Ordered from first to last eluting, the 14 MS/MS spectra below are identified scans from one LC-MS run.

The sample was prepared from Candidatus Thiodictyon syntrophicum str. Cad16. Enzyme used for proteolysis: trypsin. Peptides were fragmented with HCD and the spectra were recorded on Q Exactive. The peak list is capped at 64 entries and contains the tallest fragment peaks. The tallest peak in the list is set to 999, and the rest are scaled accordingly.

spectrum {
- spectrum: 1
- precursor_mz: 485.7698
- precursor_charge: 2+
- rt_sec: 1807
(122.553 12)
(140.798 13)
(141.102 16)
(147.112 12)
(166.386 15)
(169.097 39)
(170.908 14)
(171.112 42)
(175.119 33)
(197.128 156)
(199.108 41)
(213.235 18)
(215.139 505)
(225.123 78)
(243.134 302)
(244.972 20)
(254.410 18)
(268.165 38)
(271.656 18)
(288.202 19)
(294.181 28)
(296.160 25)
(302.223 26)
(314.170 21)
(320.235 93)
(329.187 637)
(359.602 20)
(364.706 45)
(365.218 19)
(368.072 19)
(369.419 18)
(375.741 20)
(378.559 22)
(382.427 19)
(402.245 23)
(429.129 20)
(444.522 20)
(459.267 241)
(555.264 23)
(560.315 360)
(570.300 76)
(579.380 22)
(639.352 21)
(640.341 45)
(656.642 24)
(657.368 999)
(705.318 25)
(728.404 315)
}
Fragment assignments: y1 +R at 175.119 | y2 +L at 288.202 | y3 +N at 402.245 | y4 +G at 459.267 | y5 +T at 560.315 | y6 +P at 657.368 | y6^2 at 329.187 | y7 +A at 728.404 | y7^2 at 364.706 | b2 +EL at 243.134 | b3 +A at 314.170 | y5-H2O^2 at 271.656 | y6-H2O at 639.352 | y6-NH3 at 640.341 | b2-H2O at 225.123 | b3-H2O at 296.160 | a2 at 215.139 | internal AP-CO at 141.102 | internal AP at 169.097 | internal PT-CO at 171.112 | internal PT at 199.108
Candidate: ELAPTGNLR
Match probability: 0.99
Alternative assignments: none found
Formula: C41H71N13O14 | Precursor error: +0.7 ppm | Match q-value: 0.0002 | Protein match: Probable phosphoketolase (THSYN_21240, A0A2K8UCC7) | Measured neutral mass: 969.525 Da

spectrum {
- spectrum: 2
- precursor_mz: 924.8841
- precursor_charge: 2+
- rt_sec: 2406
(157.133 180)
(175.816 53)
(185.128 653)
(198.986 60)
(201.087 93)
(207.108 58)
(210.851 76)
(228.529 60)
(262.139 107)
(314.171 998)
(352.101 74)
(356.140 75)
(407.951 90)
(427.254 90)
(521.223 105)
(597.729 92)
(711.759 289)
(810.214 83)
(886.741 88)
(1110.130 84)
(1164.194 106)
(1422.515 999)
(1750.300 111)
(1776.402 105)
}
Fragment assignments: y2 +DK at 262.139 | y5 +GSD at 521.223 | y13 at 1422.515 | y13^2 at 711.759 | b2 +IA at 185.128 | b3 +E at 314.171 | b4 +L at 427.254 | a2 at 157.133 | internal AE at 201.087
Candidate: IAELPDEDQSDDGSDDK
Match probability: 0.90
Alternative assignments: none found
Formula: C73H113N19O37 | Precursor error: -0.4 ppm | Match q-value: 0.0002 | Protein match: Probable periplasmic serine endoprotease DegP-like (THSYN_08340, A0A2K8U5X5) | Measured neutral mass: 1847.754 Da

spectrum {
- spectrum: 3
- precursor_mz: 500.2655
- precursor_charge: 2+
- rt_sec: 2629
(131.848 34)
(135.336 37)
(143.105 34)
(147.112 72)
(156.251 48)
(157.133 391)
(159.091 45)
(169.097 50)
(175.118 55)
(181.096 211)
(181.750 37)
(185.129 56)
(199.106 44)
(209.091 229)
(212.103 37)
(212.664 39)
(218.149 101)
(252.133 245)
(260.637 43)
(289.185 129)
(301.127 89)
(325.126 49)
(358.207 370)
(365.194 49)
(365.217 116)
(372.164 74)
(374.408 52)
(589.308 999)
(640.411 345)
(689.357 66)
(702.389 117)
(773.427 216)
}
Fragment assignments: y1 +K at 147.112 | y2 +A at 218.149 | y3 +A at 289.185 | y6 +GGW at 589.308 | y7 +L at 702.389 | y8 +A at 773.427 | b2-H2O at 209.091 | a2 at 199.106 | internal AL-CO at 157.133 | internal PA at 169.097 | internal AL at 185.129 | internal GGW at 301.127 | internal GGWA at 372.164 | immonium W at 159.091
Candidate: EPALGGWAAK
Match probability: 0.99
Alternative assignments: none found
Formula: C46H70N12O13 | Precursor error: -2.1 ppm | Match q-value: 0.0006 | Protein match: Heterodisulfide reductase (THSYN_16435, A0A2K8U9W9) | Measured neutral mass: 998.516 Da

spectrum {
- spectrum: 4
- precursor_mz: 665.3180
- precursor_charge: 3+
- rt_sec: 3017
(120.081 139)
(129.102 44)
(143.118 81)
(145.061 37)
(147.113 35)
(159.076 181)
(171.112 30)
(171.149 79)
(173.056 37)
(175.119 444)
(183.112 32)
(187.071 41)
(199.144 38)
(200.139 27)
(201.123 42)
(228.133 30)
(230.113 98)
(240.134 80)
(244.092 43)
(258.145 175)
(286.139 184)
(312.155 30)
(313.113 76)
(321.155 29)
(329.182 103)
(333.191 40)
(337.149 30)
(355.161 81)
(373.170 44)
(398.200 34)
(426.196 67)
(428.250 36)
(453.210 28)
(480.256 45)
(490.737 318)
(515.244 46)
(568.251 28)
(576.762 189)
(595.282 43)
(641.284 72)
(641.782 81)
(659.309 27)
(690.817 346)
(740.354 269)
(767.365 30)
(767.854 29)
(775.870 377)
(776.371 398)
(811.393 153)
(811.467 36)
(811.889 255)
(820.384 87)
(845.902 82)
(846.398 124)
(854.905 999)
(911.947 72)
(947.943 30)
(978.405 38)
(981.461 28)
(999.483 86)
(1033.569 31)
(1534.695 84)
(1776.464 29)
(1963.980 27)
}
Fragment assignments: y1 +R at 175.119 | y3 +YD at 453.210 | y7^2 at 490.737 | y9^2 +GD at 576.762 | y10^2 +E at 641.284 | y11^2 +V at 690.817 | y12^2 +V at 740.354 | y13^2 +A at 775.870 | y14^2 +A at 811.393 | y15^2 +S at 854.905 | b2 +DG at 173.056 | b3 +I at 286.139 | b4 +S at 373.170 | b6 +AA at 515.244 | y9-NH3^2 at 568.251 | y15-H2O^2 at 845.902 | y15-NH3^2 at 846.398 | b4-H2O at 355.161 | b5-H2O at 426.196 | a2 at 145.061 | a3 at 258.145 | precursor-H2O^3 at 659.309 | internal GI-CO at 143.118 | internal SA at 159.076 | internal GI at 171.112 | internal VV-CO at 171.149 | internal IS-H2O at 183.112 | internal EG at 187.071 | internal VV at 199.144 | internal IS at 201.123 | internal SAA at 230.113 | internal GISA at 329.182 | immonium F at 120.081 | y10^2 M+1 at 641.782 | y13^2 M+1 at 776.371 | y14^2 M+1 at 811.889
Candidate: DGISAAVVEGDSFHRYDR
Match probability: 0.99
Alternative assignments: none found
Formula: C85H128N26O30 | Precursor error: +1.6 ppm | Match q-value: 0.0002 | Protein match: Phosphoribulokinase (THSYN_17395, A0A2K8UAD2) | Measured neutral mass: 1992.932 Da

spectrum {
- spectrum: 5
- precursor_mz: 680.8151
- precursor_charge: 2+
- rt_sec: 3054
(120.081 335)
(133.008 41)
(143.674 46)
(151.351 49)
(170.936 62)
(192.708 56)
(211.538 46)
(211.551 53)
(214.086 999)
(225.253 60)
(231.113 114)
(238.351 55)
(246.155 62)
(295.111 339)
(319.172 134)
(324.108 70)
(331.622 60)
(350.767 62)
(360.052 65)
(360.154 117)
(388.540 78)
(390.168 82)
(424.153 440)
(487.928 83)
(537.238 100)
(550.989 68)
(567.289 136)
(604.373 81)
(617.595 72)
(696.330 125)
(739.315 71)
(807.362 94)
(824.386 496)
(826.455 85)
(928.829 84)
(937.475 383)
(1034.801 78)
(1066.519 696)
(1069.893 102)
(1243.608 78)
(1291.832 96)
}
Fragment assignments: y3 +GSR at 319.172 | y5 +TF at 567.289 | y6 +E at 696.330 | y7 +Q at 824.386 | y8 +L at 937.475 | y9 +E at 1066.519 | b2 +FM(+15.99) at 295.111 | b3 +E at 424.153 | b4 +L at 537.238 | y7-NH3 at 807.362 | b2-CH4SO at 231.113 | b3-CH4SO at 360.154 | internal M(+15.99)EL at 390.168 | immonium F at 120.081
Candidate: FM(+15.99)ELQETFGSR
Match probability: 0.99
Alternative assignments: none found
Formula: C59H89N15O20S | Precursor error: +2.0 ppm | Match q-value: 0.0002 | Protein match: YdbS-like PH domain-containing protein (THSYN_14875, A0A2K8U972) | Measured neutral mass: 1359.616 Da

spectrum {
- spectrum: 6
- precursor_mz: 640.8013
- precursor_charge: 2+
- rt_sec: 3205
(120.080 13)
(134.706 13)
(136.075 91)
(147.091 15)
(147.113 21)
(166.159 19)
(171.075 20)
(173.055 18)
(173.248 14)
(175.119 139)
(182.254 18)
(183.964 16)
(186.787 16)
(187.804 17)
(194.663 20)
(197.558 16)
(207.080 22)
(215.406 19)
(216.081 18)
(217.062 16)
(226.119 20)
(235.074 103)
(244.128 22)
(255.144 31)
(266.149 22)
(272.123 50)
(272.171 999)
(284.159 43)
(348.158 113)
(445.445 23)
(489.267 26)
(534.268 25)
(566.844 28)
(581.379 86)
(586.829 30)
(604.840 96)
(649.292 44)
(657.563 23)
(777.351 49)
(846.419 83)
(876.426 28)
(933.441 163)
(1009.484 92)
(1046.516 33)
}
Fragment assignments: y1 +R at 175.119 | y2 +P at 272.171 | y4 +FD at 534.268 | y5 +D at 649.292 | y6 +Q at 777.351 | y7 +V at 876.426 | y8 +G at 933.441 | y9 +L at 1046.516 | b2 +M(+15.99)S at 235.074 | b3 +L at 348.158 | y2-NH3 at 255.144 | b2-CH4SO at 171.075 | b2-H2O at 217.062 | b3-CH4SO at 284.159 | a2 at 207.080 | immonium F at 120.080
Candidate: M(+15.99)SLGVQDFDPR
Match probability: 0.99
Alternative assignments: none found
Formula: C54H85N15O19S | Precursor error: +1.1 ppm | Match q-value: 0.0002 | Protein match: Coproporphyrinogen-III oxidase (THSYN_17785, A0A2K8UAL3) | Measured neutral mass: 1279.588 Da
Probable co-eluting peptide: DGVYDLEGEGVK/2 at m/z 640.80, with y1 at 147.113 | b2 at 173.055 | b3 at 272.123 | y5 at 489.267 | y8 at 846.419 | y9 at 1009.484

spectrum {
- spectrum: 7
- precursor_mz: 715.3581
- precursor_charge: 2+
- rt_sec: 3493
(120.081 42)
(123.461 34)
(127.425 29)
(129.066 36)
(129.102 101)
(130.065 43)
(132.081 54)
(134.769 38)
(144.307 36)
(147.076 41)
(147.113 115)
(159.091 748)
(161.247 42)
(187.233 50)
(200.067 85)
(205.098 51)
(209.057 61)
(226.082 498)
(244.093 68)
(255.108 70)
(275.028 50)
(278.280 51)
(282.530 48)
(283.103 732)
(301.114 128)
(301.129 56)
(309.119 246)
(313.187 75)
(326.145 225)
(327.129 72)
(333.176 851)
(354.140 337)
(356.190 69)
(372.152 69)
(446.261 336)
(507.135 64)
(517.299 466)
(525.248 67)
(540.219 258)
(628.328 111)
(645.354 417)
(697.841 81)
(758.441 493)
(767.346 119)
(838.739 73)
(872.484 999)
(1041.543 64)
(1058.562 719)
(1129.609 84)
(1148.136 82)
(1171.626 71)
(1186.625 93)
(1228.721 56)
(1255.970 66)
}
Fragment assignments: y1 +K at 147.113 | y3 +GE at 333.176 | y4 +I at 446.261 | y5 +A at 517.299 | y6 +Q at 645.354 | y7 +L at 758.441 | y8 +N at 872.484 | y9 +W at 1058.562 | y10 +A at 1129.609 | y11 +G at 1186.625 | b2 +EN at 244.093 | b3 +G at 301.114 | b4 +A at 372.152 | y1-H2O at 129.102 | y6-NH3 at 628.328 | y9-NH3 at 1041.543 | b2-H2O at 226.082 | b3-H2O at 283.103 | b4-H2O at 354.140 | b5-H2O at 540.219 | b7-H2O at 767.346 | internal GA at 129.066 | internal WN at 301.129 | internal LQA at 313.187 | internal NLQ at 356.190 | immonium W at 159.091
Candidate: ENGAWNLQAIGEK
Match probability: 0.99
Alternative assignments: none found
Formula: C62H96N18O21 | Precursor error: +1.3 ppm | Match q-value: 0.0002 | Protein match: Tellurium resistance protein terZ (THSYN_05195, A0A2K8U485) | Measured neutral mass: 1428.702 Da

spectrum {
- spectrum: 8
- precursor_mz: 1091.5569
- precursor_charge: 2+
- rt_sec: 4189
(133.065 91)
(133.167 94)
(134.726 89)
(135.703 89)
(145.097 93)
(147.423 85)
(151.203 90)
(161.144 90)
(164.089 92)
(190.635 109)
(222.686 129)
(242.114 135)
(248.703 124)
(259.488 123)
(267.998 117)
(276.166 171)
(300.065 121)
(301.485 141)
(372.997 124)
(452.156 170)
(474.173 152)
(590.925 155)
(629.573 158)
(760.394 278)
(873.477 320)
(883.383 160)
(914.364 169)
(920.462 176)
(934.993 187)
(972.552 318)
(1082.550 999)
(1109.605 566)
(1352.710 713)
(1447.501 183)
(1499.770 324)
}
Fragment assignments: y2 +TR at 276.166 | y6 at 760.394 | y7 +I at 873.477 | y8 +V at 972.552 | y9 +H at 1109.605 | y11 +GW at 1352.710 | y12 +F at 1499.770 | y15-NH3^2 at 920.462 | precursor-H2O^2 at 1082.550
Candidate: EPVQTQFGWHVINLQETR
Match probability: 0.90
Alternative assignments: none found
Formula: C98H148N28O29 | Precursor error: +1.2 ppm | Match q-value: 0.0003 | Protein match: peptidylprolyl isomerase (THSYN_19480, A0A2K8UCW5) | Measured neutral mass: 2181.099 Da

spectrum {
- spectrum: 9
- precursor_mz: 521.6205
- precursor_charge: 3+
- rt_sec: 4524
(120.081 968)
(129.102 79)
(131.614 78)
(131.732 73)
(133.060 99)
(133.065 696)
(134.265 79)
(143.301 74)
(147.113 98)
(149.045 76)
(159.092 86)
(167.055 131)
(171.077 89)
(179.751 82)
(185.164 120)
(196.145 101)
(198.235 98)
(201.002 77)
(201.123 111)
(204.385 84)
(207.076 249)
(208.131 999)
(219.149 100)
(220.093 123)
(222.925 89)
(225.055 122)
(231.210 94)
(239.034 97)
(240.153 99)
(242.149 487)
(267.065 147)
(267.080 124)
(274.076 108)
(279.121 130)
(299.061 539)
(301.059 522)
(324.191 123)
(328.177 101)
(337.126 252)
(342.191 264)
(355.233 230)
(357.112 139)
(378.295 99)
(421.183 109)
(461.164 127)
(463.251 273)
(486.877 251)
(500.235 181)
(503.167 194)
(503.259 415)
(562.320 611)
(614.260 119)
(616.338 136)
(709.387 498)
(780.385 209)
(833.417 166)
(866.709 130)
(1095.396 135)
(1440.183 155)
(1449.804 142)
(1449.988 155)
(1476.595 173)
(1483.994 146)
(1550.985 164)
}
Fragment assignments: y1 +K at 147.113 | y4 +TNT at 463.251 | y5 +V at 562.320 | y6 +F at 709.387 | b2 +IQ at 242.149 | b3 +I at 355.233 | y1-H2O at 129.102 | immonium F at 120.081
Candidate: IQIVGDDLFVTNTK
Match probability: 0.90
Alternative assignments: none found
Formula: C70H115N17O23 | Precursor error: +2.9 ppm | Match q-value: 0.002 | Protein match: Enolase (eno, A0A2K8UD82) | Measured neutral mass: 1561.840 Da

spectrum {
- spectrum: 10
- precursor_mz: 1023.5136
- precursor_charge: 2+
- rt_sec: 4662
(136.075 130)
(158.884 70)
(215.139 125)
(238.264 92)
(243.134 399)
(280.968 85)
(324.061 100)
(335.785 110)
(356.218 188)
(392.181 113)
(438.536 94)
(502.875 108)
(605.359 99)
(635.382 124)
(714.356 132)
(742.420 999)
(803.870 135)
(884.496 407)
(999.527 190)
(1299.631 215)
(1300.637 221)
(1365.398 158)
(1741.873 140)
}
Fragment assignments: y8 at 742.420 | y10 +AA at 884.496 | y11 +D at 999.527 | y15 at 1299.631 | b2 +EL at 243.134 | b3 +L at 356.218 | a2 at 215.139 | internal LYD at 392.181 | immonium Y at 136.075 | y15 M+1 at 1300.637
Candidate: ELLYDLGGDADAAPGGVAVSR
Match probability: 0.90
Alternative assignments: none found
Formula: C88H140N24O32 | Precursor error: +3.0 ppm | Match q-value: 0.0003 | Protein match: C-type cytochrome biogenesis protein CcmI (THSYN_22425, A0A2K8UCX1) | Measured neutral mass: 2045.013 Da

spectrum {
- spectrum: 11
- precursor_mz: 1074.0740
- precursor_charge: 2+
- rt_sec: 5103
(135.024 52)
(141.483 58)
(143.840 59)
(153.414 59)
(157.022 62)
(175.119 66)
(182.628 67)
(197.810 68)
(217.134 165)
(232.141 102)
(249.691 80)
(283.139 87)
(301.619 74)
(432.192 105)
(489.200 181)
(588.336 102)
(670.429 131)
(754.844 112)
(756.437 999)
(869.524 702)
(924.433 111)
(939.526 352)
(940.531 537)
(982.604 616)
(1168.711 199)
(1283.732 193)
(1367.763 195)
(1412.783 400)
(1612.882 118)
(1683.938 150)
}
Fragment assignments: y1 +R at 175.119 | y2 +G at 232.141 | y7 at 756.437 | y8 +L at 869.524 | y9 +I at 982.604 | y11 +SV at 1168.711 | y12 +D at 1283.732 | y13 +E at 1412.783 | y15 +TV at 1612.882 | y16 +A at 1683.938 | b3-H2O at 283.139
Candidate: VNSYATVEDSVILPNVTIGR
Match probability: 0.99
Alternative assignments: none found
Formula: C94H155N25O32 | Precursor error: +3.0 ppm | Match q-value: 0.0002 | Protein match: Glucose-1-phosphate adenylyltransferase (glgC, A0A2K8U2K0) | Measured neutral mass: 2146.133 Da

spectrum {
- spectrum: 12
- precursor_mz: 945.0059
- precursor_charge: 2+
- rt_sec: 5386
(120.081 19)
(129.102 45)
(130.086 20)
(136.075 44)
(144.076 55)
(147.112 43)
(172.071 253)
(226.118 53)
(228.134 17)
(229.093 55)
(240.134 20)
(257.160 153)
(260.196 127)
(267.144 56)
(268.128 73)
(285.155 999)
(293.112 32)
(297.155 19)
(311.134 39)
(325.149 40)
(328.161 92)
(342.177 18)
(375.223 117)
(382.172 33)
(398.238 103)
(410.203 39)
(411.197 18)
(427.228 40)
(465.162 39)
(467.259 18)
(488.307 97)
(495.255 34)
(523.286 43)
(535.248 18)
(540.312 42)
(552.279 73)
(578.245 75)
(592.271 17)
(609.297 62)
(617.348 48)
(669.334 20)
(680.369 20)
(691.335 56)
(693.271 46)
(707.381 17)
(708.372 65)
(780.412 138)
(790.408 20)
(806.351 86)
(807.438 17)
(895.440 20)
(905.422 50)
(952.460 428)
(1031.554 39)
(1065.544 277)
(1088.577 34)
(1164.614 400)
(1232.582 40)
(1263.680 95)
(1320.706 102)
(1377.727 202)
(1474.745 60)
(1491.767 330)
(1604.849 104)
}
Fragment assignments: y1 +K at 147.112 | y2 +L at 260.196 | y3 +D at 375.223 | y4 +I at 488.307 | y5 +E at 617.348 | y6 +Y at 780.412 | y7 +D at 895.440 | y8 +G at 952.460 | y9 +I at 1065.544 | y10 +V at 1164.614 | y11 +V at 1263.680 | y12 +G at 1320.706 | y13 +G at 1377.727 | y14 +N at 1491.767 | y15 +I at 1604.849 | b2 +NG at 172.071 | b3 +L at 285.155 | b4 +I at 398.238 | y1-H2O at 129.102 | y1-NH3 at 130.086 | y14-NH3 at 1474.745 | b3-H2O at 267.144 | b3-NH3 at 268.128 | b5-NH3 at 495.255 | b6-NH3 at 552.279 | b7-NH3 at 609.297 | b8-H2O at 707.381 | b8-NH3 at 708.372 | b9-NH3 at 807.438 | a2 at 144.076 | a3 at 257.160 | internal IN at 228.134 | internal NGG at 229.093 | internal YE at 293.112 | internal NGGV at 328.161 | internal INGG at 342.177 | internal GDYE at 465.162 | immonium Y at 136.075
Candidate: NGLINGGVVIGDYEIDLK
Match probability: 0.99
Alternative assignments: none found
Formula: C84H137N21O28 | Precursor error: +1.6 ppm | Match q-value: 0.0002 | Protein match: Poly(3-hydroxyalkanoate) polymerase subunit PhaC (THSYN_06910, A0A2K8U579) | Measured neutral mass: 1887.997 Da

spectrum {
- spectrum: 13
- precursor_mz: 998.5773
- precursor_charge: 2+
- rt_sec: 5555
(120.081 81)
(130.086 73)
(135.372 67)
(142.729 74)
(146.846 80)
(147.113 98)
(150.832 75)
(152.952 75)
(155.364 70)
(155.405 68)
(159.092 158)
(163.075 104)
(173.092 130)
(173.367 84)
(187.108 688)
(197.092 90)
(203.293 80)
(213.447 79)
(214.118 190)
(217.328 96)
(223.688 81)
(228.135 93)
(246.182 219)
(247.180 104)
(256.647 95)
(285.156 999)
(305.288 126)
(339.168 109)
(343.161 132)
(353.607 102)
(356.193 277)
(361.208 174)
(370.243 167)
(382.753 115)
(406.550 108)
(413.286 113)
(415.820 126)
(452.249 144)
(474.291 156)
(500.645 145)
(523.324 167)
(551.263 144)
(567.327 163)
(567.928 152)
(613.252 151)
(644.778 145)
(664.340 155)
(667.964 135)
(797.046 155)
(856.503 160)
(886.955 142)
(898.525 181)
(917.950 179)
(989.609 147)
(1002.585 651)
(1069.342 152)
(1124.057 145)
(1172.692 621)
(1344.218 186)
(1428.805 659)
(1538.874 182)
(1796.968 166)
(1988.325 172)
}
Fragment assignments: y1 +K at 147.113 | y2 +V at 246.182 | y3 +D at 361.208 | y4 +L at 474.291 | y10 at 1002.585 | y12 +GL at 1172.692 | y15 +GAQ at 1428.805 | y18^2 +LGI at 856.503 | b2 +VN at 214.118 | b3 +A at 285.156 | y1-NH3 at 130.086 | b2-NH3 at 197.092 | internal GIG at 228.135 | internal NALG at 356.193
Candidate: VNALGIGAQGLGGLTTVLDVK
Match probability: 0.90
Alternative assignments: none found
Formula: C88H154N24O28 | Precursor error: +1.8 ppm | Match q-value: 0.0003 | Protein match: Fumarate hydratase class I (THSYN_24360, A0A2K8UDV4) | Measured neutral mass: 1995.140 Da

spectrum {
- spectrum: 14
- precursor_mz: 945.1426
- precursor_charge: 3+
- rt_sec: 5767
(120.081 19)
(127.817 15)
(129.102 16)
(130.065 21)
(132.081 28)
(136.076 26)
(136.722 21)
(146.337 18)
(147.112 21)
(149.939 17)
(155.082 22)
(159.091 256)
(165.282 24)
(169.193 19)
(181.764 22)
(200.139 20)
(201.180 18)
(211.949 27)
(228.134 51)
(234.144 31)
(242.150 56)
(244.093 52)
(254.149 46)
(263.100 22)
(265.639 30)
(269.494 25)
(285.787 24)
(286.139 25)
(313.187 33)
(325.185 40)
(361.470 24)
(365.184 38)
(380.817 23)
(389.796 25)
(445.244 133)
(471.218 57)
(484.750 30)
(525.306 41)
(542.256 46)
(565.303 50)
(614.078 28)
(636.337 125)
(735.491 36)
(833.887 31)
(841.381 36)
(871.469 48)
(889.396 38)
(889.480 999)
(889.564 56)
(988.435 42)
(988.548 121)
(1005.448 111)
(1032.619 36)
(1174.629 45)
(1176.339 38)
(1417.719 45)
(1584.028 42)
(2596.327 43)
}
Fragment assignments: y1 +K at 147.112 | y2 +S at 234.144 | y3 +M at 365.184 | y5 +TV at 565.303 | y6 +A at 636.337 | y9 +PGV at 889.480 | y9^2 at 445.244 | y10 +V at 988.548 | y11 +W at 1174.629 | y13 +NE at 1417.719 | b2 +QL at 242.150 | b3 +A at 313.187 | b9 at 1005.448 | y1-H2O at 129.102 | y9-H2O at 871.469 | internal PG at 155.082 | internal NL-CO at 200.139 | internal NL at 228.134 | internal NE at 244.093 | internal VPG at 254.149 | internal AVD at 286.139 | internal PGVA at 325.185 | internal NLNE at 471.218 | internal PGVATV at 525.306 | immonium Y at 136.076 | immonium W at 159.091
Candidate: QLAVDEEGYLANLNEWVPGVATVMSK
Match probability: 0.90
Alternative assignments: none found
Formula: C126H197N31O41S | Precursor error: +2.0 ppm | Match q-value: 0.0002 | Protein match: Sulfurtransferase (THSYN_22520, A0A2K8UCX9) | Measured neutral mass: 2832.406 Da